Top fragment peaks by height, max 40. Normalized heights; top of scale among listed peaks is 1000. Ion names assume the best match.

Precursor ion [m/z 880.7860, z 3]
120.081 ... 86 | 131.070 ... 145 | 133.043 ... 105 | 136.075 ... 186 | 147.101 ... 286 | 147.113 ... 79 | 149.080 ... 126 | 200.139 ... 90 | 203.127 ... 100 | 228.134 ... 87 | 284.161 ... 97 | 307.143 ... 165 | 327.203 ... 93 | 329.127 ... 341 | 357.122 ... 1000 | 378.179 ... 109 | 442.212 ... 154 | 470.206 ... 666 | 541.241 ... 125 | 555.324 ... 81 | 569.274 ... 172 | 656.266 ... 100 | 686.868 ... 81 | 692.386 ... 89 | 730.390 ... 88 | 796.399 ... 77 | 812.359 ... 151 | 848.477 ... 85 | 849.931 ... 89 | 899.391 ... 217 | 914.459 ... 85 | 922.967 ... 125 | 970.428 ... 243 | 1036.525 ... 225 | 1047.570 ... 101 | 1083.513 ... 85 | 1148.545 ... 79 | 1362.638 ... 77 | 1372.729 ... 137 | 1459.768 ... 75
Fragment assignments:
147.113: y1 +K
555.324: y5
692.386: y6 +H
848.477: y8 +GV
1047.570: y10 +AQ
1372.729: y13 +PDI
686.868: y13^2
1459.768: y14 +S
730.390: y14^2
922.967: y17^2 +EQQ
1036.525: y19^2 +NI
357.122: b3 +C[+57.0215]N[-17.0265]V
470.206: b4 +L
569.274: b5 +V
796.399: b7 +NI
849.931: y16-NH3^2
914.459: y17-NH3^2
133.043: a1
329.127: a3
442.212: a4
200.139: int(NI-CO)
228.134: int(NI)
327.203: int(LVN)
ID: C[+57.0215]N[-17.0265]VLVNIEQQSPDIAQGVHGHLTK
Certainty: low, 40%

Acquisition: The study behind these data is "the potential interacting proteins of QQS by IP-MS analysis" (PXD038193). The biological source of the sample is Arabidopsis thaliana. Anthers at flower stages 12-15 were collected; proteins were immunoprecipitated via the FLAG or GFP tag and analysed by LC-MS/MS on an LTQ instrument. The sample: material: anthers; time: flower stage 12-15; genotype: QQS overexpression (35S:QQS-GFP); extract: anti-GFP immunoprecipitation. Protease: trypsin. Acquisition: HCD on LTQ.